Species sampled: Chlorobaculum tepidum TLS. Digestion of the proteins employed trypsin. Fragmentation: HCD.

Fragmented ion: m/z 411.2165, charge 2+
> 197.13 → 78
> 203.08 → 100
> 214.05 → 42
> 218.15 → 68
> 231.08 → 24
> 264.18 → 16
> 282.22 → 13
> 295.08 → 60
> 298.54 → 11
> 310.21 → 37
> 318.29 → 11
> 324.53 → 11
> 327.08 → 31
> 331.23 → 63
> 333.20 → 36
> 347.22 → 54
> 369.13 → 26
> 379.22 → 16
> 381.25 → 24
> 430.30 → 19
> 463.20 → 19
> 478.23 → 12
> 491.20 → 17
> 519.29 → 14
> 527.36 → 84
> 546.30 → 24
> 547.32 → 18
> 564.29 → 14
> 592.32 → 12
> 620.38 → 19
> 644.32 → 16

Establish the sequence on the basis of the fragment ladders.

The precursor appears at m/z 411.2165 with charge 2+; its neutral mass is 820.418 Da.

y ladder, starting at 19.018 for water plus a proton, read from the C-terminus:
y2 218.15: +199.13 = a gap that fits A + K (order open)
y3 331.23: +113.08 = L/I
y4 430.30: +99.07 = V
y5 527.36: +97.06 = P
Interval from the last y ion to the full peptide (MH+): 294.07 = tentatively M(+15.99) + M(+15.99)

Start at 1.007 (a proton) and follow the b series from the N-terminus:
b2 295.08: +294.07 = tentatively M(+15.99) + M(+15.99)
b4 491.20: +196.12 = a gap that fits P + V (order open)
Last b -> MH+ - H2O (whole peptide): 312.22 = tentatively R + R

Result: [294.07 Da]PVL[199.13 Da], incomplete where a mass is shown. Leu and Ile weigh the same, so both are written L.

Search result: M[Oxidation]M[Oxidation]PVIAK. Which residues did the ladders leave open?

M[Oxidation]M[Oxidation] accounts for the 294.07 gap (calc. 294.071).
AK accounts for the 199.13 gap (calc. 199.132).
Whole peptide: calculated 820.419 Da, measured 820.418.

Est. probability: 99%
Annotation: y5 (527.36), y2 (218.15), y3 (331.23), b2 (295.08), internal PVI (310.21), internal PVIA (381.25), b2-CH4SO (231.08), a4 (463.20), y4 (430.30), b4 (491.20), y5++ (264.18), prec-CH4SO++ (379.22)